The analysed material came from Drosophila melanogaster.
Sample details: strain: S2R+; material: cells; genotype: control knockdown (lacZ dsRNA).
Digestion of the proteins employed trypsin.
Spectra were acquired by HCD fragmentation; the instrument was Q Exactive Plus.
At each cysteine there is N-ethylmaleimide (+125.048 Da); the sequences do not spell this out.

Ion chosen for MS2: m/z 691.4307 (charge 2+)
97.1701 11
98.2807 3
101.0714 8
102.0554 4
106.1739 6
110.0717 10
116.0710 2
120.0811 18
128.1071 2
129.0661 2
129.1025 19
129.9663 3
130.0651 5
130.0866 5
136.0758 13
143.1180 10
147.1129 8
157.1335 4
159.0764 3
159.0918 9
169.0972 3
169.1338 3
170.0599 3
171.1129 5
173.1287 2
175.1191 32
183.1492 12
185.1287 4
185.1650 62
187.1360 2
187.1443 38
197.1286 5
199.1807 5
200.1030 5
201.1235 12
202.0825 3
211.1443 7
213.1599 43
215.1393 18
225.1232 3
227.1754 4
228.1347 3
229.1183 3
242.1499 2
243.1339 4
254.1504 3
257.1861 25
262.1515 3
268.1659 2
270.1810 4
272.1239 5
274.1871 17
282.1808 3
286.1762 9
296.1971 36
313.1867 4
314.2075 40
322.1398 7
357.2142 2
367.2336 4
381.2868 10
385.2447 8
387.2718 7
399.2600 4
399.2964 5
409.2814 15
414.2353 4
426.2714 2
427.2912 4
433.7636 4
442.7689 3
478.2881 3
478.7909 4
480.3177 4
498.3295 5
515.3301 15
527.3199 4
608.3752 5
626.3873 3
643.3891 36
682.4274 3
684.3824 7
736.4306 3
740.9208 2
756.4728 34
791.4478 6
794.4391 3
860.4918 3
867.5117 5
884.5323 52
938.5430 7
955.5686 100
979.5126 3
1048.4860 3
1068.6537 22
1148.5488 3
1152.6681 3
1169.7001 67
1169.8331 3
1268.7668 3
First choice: IVTIAQLQQLVR
Probability: 99%
Lower-ranked matches: none found
Precursor error: +1.1 ppm; Share of listed intensity explained: 72%; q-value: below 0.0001; Residues the ladder does not order: none
Ion assignments:
175.1191 → y1
274.1871 → y2
387.2718 → y3
515.3301 → y4
643.3891 → y5
756.4728 → y6
884.5323 → y7
442.7689 → y7^2
955.5686 → y8
478.2881 → y8^2
1068.6537 → y9
1169.7001 → y10
1268.7668 → y11
213.1599 → b2
314.2075 → b3
427.2912 → b4
498.3295 → b5
626.3873 → b6
867.5117 → y7-NH3
938.5430 → y8-NH3
1152.6681 → y10-NH3
296.1971 → b3-H2O
409.2814 → b4-H2O
480.3177 → b5-H2O
608.3752 → b6-H2O
185.1650 → a2
399.2964 → a4
682.4274 → precursor-H2O^2
157.1335 → internal IA-CO
173.1287 → internal VT-CO
185.1287 → internal IA
187.1443 → internal TI-CO
197.1286 → internal TI-H2O
200.1030 → internal AQ
201.1235 → internal VT
215.1393 → internal TI
242.1499 → internal QL
268.1659 → internal TIA-H2O
286.1762 → internal TIA
313.1867 → internal IAQ
385.2447 → internal VTIA
414.2353 → internal TIAQ
426.2714 → internal IAQL
101.0714 → imm(Q)
478.7909 → y8^2 isotope